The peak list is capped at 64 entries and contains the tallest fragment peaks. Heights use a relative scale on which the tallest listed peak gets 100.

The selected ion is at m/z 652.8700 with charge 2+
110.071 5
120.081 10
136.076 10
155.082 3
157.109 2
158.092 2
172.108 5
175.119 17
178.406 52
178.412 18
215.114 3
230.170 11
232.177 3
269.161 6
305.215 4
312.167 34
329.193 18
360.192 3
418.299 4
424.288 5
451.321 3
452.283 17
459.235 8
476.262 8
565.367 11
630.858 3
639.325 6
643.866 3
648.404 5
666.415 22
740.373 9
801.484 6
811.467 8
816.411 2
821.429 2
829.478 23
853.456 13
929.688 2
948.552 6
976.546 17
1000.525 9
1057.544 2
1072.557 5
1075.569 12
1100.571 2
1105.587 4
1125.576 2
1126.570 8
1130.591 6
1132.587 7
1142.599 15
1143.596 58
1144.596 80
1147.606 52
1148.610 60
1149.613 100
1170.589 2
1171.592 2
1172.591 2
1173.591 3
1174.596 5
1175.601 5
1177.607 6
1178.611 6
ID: (+304.21)-FLTYFPGR
Estimated probability: 99%
Alternatives: none
Modifications: a TMTpro tag on the N-terminus
Error: +0.4 ppm
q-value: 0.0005
Precursor neutral mass: 1303.725 Da
Order not shown by the fragments: P6-G7
Ion assignments: 312.167 y3-NH3, 829.478 b4, 666.415 b3, 329.193 y3, 976.546 b5, 175.119 y1, 452.283 b1, 853.456 y7, 565.367 b2, 120.081 imm(F), 136.076 imm(Y), 740.373 y6, 476.262 y4, 811.467 b4-H2O, 459.235 y4-NH3, 948.552 a5, 801.484 a4, 639.325 y5, 648.404 b3-H2O, 424.288 a1, 305.215 tag ion, 215.114 y2-NH3, 643.866 p-H2O++, 157.109 y1-H2O, 158.092 y1-NH3

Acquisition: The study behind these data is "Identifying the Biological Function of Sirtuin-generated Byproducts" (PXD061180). The sample was sourced from Homo sapiens. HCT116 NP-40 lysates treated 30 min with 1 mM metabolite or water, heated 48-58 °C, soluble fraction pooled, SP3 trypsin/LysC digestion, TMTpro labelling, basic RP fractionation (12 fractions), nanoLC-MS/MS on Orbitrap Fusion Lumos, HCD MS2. The sample: strain: HCT116; material: cell lysate; extract: soluble fraction after 48-58 °C heat gradient; multiplexed treatments: water control, O-acetyl-ADP-ribose, ADP-ribose, nicotinamide, NAD, AMP (1 mM each). The digest was prepared with trypsin. How were the spectra acquired? On Orbitrap Fusion Lumos, using HCD.